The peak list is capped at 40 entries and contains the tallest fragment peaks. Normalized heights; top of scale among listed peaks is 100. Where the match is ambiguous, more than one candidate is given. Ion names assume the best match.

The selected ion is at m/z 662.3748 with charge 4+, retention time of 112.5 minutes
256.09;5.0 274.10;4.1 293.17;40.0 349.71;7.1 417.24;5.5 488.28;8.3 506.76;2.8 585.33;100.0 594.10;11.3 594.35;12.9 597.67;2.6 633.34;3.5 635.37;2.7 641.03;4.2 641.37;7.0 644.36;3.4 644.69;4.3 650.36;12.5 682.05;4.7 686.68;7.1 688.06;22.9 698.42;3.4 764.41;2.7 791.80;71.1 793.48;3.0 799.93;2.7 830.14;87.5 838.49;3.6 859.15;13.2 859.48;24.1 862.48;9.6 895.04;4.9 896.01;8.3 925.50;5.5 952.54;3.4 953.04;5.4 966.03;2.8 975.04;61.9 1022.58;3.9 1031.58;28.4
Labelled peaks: 417.24 = y3 +LER, 488.28 = y4 +A, 585.33 = y5 +P, 293.17 = y5 2+, 698.42 = y6 +I, 349.71 = y6 2+, 862.48 = y15 2+, 791.80 = y22 3+, 594.10 = y22 4+, 830.14 = y23 3+ +D, 859.15 = y24 3+ +S, 274.10 = b3 +ASD, 925.50 = b18 2+, 975.04 = b19 2+ +V, 650.36 = b19 3+, 1031.58 = b20 2+ +I, 688.06 = b20 3+, 256.09 = b3-H2O, 966.03 = b19-H2O 2+, 1022.58 = b20-H2O 2+, 594.35 = y22 4+ 13C, 859.48 = y24 3+ 13C
Candidate: ASDPAVVAVLDKLREVEGVIPALER
ID confidence: strong
Elemental formula: C117H200N32O37
Mass error: -1.9 ppm
Cleavages seen: 9 of 24
Stretches of unproven order: P4-L10, D11-G18, L23-R25

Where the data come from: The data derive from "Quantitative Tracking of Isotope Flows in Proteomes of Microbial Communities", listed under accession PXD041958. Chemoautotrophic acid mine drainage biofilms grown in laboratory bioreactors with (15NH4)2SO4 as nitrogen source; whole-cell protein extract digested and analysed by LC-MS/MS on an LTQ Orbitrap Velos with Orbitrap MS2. Conditions of this sample: organism: acid mine drainage microbial community; material: biofilm; time: time point 0; setting: laboratory bioreactor, 40 °C, aerobic. The peptides result from digestion with trypsin. The fragmentation method was CID, and the measurements were made on LTQ Orbitrap Velos.